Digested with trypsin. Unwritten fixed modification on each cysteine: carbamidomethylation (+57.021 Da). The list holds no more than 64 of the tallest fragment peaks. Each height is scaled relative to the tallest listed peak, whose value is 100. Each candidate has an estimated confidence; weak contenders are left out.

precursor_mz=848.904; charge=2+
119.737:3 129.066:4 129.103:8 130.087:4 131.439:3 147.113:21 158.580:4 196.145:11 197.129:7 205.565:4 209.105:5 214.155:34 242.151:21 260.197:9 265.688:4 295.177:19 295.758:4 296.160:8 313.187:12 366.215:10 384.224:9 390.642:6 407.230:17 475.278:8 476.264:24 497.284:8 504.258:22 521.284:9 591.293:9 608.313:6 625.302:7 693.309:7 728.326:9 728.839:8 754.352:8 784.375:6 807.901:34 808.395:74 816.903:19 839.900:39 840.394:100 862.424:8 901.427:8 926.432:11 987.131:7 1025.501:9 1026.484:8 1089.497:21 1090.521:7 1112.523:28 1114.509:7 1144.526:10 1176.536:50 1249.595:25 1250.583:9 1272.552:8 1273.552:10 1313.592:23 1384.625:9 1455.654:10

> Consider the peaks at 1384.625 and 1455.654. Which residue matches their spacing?
A difference of 71.029 is observed; it matches alanine (A), residue mass 71.037.

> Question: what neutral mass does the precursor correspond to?
1695.793 Da, found by subtracting 1.00728 from the m/z and multiplying the difference by 2.

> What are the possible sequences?
QIAAHSYFNEEM[Oxidation]IK
Assignment confidence: almost certain
Alternative assignments: none

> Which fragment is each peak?
147.113 y1
260.197 y2
407.230 y3
926.432 y7
1089.497 y8
1176.536 y9
1313.592 y10
1384.625 y11
1455.654 y12
728.326 y12^2+
242.151 b2
313.187 b3
384.224 b4
521.284 b5
608.313 b6
129.103 y1-H2O
130.087 y1-NH3
1025.501 y8-CH4SO
1112.523 y9-CH4SO
295.177 b3-H2O
296.160 b3-NH3
366.215 b4-H2O
504.258 b5-NH3
591.293 b6-NH3
754.352 b7-NH3
901.427 b8-NH3
1144.526 b10-NH3
1272.552 b11-H2O
1273.552 b11-NH3
214.155 a2
816.903 p-CH4SO^2+
839.900 p-H2O^2+
840.394 p-NH3^2+
209.105 int(AH)

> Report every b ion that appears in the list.
b2, b3, b4, b5 and b6.

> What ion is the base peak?
m/z 840.394 is labelled p-NH3^2+, which refers to the whole peptide after loss of ammonia.